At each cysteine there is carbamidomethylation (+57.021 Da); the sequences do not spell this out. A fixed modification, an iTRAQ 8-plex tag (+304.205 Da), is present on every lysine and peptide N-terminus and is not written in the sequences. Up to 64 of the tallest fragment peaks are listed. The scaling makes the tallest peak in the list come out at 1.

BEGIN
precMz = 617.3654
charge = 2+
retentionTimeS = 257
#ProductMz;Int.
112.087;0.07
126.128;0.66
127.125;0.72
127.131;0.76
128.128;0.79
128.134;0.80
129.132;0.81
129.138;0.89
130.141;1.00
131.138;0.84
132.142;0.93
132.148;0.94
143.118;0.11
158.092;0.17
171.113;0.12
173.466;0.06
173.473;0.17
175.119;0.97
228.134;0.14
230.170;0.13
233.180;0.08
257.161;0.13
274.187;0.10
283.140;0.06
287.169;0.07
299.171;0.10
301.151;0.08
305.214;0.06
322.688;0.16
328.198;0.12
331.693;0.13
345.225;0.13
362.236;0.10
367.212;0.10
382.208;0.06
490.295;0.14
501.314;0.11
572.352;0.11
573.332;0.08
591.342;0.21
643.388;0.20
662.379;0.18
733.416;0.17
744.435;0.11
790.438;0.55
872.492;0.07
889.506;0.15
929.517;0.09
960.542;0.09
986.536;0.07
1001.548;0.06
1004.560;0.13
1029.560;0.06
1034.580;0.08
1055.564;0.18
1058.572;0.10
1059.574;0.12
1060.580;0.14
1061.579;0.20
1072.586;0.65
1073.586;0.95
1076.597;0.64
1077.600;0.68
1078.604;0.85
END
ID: GQTAAGVAVR - secure, 99%
Calculated mass: 1232.7144 Da | Mass error: +1.5 ppm | Intensity explained: 22% | Bonds covered: 9 of 9 | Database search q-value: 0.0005 | From protein: Eukaryotic translation initiation factor 5B (FUN12, P39730) | Location: 933-942 | Precursor neutral mass: 1232.716 Da | Residues the ladder does not order: none
Matched peaks: 112.09 -> imm R-NH3, 158.09 -> y1-NH3, 175.12 -> y1, 228.13 -> internal-AGV, 257.16 -> y2-NH3, 274.19 -> y2, 283.14 -> internal-QTA-H2O, 299.17 -> internal-AAGV, 301.15 -> internal-QTA, 305.21 -> tag ion, 328.20 -> y3-NH3, 345.23 -> y3, 362.24 -> b1, 490.30 -> b2, 501.31 -> y5, 572.35 -> y6, 573.33 -> b3-H2O, 591.34 -> b3, 643.39 -> y7, 662.38 -> b4, 733.42 -> b5, 744.44 -> y8, 790.44 -> b6, 872.49 -> y9, 889.51 -> b7, 960.54 -> b8

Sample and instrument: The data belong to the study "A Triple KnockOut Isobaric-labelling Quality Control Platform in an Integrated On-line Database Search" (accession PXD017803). Sample origin: Saccharomyces cerevisiae. The sample was digested using trypsin. Ion dissociation was performed by HCD.